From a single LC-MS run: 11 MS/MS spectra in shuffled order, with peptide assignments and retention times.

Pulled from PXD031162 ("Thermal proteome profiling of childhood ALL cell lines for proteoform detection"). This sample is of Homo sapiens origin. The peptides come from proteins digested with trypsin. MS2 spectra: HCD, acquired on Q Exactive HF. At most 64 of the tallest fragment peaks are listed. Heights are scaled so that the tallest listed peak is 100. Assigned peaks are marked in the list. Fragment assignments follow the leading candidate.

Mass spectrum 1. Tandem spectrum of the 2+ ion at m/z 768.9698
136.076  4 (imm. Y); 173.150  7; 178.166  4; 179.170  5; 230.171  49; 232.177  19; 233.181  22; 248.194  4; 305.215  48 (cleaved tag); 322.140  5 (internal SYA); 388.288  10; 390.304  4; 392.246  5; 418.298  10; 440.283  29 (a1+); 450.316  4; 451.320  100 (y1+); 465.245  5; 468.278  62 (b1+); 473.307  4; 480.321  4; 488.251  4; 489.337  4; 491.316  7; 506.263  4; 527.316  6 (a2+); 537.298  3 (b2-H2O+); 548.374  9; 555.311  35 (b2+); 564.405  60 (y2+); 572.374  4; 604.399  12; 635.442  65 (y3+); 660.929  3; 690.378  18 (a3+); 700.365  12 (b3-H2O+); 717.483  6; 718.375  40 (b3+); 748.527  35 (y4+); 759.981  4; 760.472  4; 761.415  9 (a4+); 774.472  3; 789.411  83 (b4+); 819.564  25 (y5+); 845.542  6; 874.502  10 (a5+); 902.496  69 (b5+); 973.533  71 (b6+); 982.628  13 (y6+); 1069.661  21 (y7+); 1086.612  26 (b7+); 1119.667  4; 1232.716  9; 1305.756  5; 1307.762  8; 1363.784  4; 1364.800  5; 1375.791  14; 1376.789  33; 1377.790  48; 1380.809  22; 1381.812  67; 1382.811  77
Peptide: [TMTpro]-YSYALALK[TMTpro]
Est. probability: 0.99
Not ruled out: none close
Eluted at 43.3 min

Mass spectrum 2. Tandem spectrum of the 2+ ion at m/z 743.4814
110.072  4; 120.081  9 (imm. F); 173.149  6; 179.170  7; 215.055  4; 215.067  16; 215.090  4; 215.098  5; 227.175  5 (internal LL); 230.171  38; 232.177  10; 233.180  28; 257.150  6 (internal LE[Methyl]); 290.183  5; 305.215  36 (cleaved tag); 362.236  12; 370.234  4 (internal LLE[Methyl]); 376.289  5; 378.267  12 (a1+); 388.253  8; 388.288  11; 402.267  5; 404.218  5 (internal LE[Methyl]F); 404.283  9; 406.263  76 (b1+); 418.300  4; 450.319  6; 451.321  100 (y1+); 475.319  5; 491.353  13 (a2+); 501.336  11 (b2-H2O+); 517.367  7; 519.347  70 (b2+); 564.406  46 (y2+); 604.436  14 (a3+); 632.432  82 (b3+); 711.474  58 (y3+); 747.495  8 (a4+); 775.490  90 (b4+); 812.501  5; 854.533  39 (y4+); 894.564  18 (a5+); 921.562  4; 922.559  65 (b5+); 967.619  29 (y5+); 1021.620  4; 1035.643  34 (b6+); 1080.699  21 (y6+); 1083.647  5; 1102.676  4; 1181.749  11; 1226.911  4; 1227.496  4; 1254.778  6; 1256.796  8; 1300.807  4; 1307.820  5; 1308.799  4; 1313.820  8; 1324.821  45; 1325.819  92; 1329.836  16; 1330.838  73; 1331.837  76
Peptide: [TMTpro]-TLLE[Methyl]FLK[TMTpro]
Est. probability: 0.90
Not ruled out: none close
Eluted at 54.7 min

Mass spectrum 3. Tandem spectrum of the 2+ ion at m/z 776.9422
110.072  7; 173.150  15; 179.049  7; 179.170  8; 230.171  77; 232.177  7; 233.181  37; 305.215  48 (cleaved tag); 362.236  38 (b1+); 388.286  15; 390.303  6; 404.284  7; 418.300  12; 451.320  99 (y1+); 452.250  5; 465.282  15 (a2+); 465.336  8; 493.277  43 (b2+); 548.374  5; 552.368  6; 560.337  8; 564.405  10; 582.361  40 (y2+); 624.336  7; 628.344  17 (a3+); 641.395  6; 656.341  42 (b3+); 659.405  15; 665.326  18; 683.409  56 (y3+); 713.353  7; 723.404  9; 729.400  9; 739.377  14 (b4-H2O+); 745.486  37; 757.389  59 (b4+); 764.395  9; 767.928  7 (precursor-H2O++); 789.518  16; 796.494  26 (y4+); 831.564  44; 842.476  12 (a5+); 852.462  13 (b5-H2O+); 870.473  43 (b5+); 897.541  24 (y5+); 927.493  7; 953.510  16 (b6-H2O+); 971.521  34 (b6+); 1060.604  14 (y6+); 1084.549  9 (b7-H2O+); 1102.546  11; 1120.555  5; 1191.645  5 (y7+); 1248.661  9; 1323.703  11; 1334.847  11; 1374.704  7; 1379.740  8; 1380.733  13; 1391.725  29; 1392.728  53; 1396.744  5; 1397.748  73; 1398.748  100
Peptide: [TMTpro]-GMYTLTMK[TMTpro]
Est. probability: 0.99
Not ruled out: none close
Eluted at 41.0 min

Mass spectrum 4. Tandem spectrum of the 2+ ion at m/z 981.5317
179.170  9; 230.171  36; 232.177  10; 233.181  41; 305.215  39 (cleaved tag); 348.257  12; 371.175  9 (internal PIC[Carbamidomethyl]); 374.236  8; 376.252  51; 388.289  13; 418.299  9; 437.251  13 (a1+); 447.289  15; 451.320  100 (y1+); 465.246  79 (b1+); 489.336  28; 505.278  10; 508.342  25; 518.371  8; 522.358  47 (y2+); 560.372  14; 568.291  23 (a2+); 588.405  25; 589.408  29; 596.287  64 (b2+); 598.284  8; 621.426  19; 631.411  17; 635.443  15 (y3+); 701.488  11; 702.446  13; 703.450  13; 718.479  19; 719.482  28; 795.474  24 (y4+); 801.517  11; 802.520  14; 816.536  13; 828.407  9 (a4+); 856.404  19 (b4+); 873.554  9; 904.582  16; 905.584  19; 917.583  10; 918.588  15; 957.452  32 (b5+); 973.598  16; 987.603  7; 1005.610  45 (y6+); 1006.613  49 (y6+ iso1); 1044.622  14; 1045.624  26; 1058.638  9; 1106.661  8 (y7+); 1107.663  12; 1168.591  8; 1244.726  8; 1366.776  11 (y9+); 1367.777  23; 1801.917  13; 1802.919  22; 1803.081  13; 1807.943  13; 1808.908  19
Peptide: [TMTpro]-C[Carbamidomethyl]MPYTPIC[Carbamidomethyl]IAK[TMTpro]
Est. probability: 0.99
Not ruled out: none close
Eluted at 45.7 min

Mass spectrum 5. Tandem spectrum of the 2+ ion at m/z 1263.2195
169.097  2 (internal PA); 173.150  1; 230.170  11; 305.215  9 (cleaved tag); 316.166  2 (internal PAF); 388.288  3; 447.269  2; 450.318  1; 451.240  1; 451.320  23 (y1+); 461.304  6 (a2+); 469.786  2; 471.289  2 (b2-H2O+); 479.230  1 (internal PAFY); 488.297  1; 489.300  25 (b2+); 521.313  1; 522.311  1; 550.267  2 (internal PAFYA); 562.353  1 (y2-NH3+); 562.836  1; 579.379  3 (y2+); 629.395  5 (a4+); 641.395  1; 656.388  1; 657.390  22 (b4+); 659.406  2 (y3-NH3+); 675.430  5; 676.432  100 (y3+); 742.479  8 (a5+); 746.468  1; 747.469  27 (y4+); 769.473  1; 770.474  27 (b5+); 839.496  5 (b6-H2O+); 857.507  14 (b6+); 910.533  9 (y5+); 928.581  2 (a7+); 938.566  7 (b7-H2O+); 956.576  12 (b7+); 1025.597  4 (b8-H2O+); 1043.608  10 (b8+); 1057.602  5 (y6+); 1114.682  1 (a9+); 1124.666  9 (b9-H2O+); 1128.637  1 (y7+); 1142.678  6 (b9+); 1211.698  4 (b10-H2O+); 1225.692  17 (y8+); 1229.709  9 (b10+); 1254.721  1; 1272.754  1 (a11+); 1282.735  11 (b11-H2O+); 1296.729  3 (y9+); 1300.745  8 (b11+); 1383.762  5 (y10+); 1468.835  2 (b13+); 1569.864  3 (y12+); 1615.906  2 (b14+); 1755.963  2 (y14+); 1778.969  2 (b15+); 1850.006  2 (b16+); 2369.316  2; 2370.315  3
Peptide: [TMTpro]-PSPAISVSVSAPAFYAPQK[TMTpro]
Est. probability: 0.99
Not ruled out: none close
Eluted at 48.4 min

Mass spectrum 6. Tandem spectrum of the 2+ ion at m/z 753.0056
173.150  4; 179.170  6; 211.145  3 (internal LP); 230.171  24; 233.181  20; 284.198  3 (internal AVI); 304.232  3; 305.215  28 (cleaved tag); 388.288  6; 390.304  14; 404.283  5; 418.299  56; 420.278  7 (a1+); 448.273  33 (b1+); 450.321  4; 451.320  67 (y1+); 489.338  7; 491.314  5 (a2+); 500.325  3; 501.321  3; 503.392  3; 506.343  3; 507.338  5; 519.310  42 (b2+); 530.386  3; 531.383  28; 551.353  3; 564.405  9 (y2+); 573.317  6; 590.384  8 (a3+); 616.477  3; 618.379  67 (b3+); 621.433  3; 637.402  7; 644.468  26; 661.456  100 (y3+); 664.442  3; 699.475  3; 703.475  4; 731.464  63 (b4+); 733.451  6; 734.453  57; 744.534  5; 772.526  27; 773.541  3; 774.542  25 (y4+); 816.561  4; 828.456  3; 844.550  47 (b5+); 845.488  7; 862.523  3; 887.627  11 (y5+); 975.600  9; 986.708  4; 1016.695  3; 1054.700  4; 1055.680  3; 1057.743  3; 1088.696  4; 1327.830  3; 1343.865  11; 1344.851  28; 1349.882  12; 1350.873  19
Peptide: [TMTpro]-E[Methyl]AVILPIK[TMTpro]
Est. probability: 0.90
Not ruled out: none close
Eluted at 49.6 min

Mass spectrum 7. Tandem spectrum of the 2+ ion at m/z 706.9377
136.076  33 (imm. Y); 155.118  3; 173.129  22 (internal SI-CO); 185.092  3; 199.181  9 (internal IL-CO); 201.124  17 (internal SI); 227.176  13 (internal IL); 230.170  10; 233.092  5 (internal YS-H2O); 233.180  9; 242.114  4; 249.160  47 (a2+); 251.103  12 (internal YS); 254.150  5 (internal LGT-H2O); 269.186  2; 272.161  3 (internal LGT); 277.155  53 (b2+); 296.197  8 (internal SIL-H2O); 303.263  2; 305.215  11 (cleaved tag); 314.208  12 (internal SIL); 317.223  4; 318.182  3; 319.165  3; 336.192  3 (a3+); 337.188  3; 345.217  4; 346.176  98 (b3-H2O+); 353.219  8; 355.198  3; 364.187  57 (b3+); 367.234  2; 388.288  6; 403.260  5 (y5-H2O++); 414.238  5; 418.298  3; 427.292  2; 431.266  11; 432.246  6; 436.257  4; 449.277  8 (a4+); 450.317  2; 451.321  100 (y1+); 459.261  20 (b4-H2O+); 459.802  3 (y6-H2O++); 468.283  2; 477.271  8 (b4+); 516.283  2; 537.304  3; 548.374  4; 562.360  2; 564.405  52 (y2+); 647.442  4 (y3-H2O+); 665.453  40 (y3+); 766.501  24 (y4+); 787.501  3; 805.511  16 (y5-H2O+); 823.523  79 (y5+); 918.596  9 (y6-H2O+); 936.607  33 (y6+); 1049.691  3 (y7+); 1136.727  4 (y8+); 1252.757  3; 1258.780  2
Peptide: LYSILGTTLK[TMTpro]
Est. probability: 0.99
Not ruled out: none close
Eluted at 46.1 min

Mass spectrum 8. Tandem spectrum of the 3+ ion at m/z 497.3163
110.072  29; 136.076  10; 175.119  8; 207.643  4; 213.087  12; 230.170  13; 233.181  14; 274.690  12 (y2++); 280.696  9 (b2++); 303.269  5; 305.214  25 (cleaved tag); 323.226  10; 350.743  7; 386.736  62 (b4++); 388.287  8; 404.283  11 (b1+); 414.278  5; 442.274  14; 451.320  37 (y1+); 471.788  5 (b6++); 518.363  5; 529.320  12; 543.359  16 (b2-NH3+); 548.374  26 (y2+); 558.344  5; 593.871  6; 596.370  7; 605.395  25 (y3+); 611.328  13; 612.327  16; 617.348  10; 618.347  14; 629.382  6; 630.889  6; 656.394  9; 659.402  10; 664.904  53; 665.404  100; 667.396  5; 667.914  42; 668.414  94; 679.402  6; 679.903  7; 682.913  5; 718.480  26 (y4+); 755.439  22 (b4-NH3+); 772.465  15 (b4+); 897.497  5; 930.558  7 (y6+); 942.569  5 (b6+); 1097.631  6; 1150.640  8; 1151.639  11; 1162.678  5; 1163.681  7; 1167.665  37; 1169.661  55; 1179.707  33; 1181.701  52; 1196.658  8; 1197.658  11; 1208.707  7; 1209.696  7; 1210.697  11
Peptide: [TMTpro]-VRPDLGPK[TMTpro]
Est. probability: 0.99
Not ruled out: none close
Eluted at 28.7 min

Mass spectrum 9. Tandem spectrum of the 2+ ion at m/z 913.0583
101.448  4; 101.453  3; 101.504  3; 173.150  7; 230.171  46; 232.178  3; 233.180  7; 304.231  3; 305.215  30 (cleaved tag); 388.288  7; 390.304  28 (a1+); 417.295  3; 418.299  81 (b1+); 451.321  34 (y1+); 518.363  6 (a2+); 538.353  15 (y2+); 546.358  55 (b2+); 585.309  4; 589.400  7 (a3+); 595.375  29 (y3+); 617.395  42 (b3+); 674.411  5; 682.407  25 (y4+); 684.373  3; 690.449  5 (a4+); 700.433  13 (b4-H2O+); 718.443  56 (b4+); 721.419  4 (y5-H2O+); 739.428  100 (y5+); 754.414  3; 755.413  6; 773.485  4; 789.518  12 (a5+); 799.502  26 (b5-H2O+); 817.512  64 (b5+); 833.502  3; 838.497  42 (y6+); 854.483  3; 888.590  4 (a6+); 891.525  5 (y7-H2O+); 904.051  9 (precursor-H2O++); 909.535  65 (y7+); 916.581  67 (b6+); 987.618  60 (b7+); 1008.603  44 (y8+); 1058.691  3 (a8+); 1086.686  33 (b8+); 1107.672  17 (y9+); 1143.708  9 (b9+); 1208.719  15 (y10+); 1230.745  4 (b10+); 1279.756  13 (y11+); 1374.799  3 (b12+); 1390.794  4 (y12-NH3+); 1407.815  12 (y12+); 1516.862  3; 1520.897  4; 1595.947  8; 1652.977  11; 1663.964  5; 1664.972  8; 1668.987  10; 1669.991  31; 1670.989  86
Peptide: [TMTpro]-LQATVVAVGSGSK[TMTpro]
Est. probability: 0.99
Not ruled out: none close
Eluted at 39.8 min

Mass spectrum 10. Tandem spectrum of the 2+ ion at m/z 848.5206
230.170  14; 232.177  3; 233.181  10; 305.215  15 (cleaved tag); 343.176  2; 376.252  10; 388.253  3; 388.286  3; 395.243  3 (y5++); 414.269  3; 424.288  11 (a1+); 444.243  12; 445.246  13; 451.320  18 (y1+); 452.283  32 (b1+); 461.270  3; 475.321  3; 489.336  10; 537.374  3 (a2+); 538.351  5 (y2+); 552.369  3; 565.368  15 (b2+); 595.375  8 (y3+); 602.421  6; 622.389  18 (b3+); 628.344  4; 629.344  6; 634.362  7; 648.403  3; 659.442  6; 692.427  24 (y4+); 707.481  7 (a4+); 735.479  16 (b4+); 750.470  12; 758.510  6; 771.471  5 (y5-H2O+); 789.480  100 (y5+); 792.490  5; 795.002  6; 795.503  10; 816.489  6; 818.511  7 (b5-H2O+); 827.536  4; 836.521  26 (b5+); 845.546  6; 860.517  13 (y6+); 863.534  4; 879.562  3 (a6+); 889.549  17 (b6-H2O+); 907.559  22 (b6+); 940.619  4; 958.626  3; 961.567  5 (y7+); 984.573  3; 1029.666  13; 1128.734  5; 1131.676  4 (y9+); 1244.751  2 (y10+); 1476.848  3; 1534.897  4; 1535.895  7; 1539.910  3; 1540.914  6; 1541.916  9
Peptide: [TMTpro]-FLGLTAPPGSK[TMTpro]
Est. probability: 0.99
Not ruled out: none close
Eluted at 46.5 min

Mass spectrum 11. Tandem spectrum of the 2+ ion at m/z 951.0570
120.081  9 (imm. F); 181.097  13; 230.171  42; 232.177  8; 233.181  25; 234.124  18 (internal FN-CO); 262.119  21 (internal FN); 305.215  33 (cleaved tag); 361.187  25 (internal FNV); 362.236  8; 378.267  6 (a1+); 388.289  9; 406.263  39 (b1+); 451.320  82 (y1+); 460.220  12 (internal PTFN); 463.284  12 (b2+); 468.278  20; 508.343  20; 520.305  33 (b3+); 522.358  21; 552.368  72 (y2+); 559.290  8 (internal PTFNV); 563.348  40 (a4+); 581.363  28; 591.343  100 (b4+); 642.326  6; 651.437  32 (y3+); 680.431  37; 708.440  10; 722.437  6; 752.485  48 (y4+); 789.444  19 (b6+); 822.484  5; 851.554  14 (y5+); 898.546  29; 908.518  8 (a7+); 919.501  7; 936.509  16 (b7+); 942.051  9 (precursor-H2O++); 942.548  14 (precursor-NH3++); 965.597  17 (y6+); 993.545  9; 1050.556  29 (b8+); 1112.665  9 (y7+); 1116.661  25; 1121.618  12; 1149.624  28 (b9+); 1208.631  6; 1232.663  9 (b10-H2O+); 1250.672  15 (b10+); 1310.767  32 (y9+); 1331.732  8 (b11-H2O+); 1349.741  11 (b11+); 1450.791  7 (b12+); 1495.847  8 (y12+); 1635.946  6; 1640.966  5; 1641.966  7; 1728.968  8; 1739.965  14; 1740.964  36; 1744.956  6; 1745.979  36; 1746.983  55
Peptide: [TMTpro]-TGGAPTFNVTVTK[TMTpro]
Est. probability: 0.99
Not ruled out: none close
Eluted at 39.7 min